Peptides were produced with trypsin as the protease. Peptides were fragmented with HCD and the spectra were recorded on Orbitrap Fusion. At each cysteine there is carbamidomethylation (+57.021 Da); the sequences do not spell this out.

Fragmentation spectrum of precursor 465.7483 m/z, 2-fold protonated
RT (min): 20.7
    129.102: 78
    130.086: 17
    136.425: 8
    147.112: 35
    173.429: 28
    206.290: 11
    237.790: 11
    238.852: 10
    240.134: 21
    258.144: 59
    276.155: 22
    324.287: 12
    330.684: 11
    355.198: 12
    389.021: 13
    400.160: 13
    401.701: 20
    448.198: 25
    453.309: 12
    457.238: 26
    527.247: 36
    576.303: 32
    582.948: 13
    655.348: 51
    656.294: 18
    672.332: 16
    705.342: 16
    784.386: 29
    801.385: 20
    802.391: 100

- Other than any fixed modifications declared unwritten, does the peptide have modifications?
  Negative.

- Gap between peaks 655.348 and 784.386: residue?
  Delta = 129.038; match: glutamate (E) (residue mass 129.043).

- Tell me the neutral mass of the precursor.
  A neutral mass of 929.482 Da follows from (m/z − 1.00728) × 2.

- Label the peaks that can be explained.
  y1 +K: 147.112
y2 +E: 276.155
y4 +GD: 448.198
y5 +K: 576.303
y6 +E: 705.342
y7 +P: 802.391
y7++: 401.701
b3 +KPE: 355.198
b6 +KGD: 655.348
b7 +E: 784.386
y1-H2O: 129.102
y1-NH3: 130.086
y2-H2O: 258.144
precursor-NH3++: 457.238
internal-PEKGD: 527.247
internal-PEKGDE: 656.294

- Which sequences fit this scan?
  KPEKGDEK
Conf.: 0.99
Competing matches: n/a